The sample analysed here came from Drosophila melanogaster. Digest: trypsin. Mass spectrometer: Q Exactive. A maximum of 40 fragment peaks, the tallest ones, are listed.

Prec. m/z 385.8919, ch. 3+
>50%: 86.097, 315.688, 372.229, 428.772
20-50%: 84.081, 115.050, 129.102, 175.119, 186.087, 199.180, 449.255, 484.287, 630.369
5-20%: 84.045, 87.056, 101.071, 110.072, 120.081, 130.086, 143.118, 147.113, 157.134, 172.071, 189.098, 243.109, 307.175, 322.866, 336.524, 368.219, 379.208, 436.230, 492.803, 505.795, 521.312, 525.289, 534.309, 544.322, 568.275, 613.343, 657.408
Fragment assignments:
m/z 175.12: y1
m/z 630.37: y5
m/z 315.69: y5++
m/z 372.23: y6++
m/z 428.77: y7++
m/z 492.80: y8++
m/z 521.31: y9++
m/z 115.05: b2
m/z 172.07: b3
m/z 613.34: y5-NH3
m/z 307.18: y5-NH3++
m/z 484.29: y8-NH3++
m/z 87.06: a2
m/z 186.09: int GQ
m/z 243.11: int GGQ
m/z 84.05: imm. Q-NH3
m/z 86.10: imm. L/I
m/z 101.07: imm. Q
Suggested sequence: GGGQIIPTTRR (almost certain)
Formula: C48H86N18O15; Theoretical neutral mass: 1154.6520 Da; Intensity explained: 66%; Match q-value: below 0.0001; Order taken from the database: P7-R10